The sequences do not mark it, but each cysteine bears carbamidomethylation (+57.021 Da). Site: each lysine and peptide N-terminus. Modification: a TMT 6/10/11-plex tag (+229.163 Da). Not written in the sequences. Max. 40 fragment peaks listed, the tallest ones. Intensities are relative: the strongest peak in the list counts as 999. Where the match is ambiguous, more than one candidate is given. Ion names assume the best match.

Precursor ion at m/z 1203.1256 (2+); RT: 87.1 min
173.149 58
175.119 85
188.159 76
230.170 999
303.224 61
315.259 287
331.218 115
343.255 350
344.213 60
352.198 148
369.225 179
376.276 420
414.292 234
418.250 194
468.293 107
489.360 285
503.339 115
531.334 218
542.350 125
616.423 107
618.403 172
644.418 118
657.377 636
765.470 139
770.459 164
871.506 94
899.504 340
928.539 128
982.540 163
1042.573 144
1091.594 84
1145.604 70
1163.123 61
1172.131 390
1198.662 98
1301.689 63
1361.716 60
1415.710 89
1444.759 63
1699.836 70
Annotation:
m/z 175.119: y1 +R
m/z 369.225: y3 +PP
m/z 468.293: y4 +V
m/z 331.218: b1 +T
m/z 418.250: b2 +S
m/z 531.334: b3 +L
m/z 644.418: b4 +I
m/z 352.198: y3-NH3
m/z 303.224: a1
m/z 503.339: a3
m/z 616.423: a4
m/z 230.170: cleaved tag
Peptide candidates: {"TSLIM(ox)SLVSEEFPEEVPPR": "90%"}
Molecular formula: C104[13C]4H174N23[15N]O35S

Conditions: The study's record names Homo sapiens and Mus musculus. The protease here was trypsin. Fragmentation: HCD.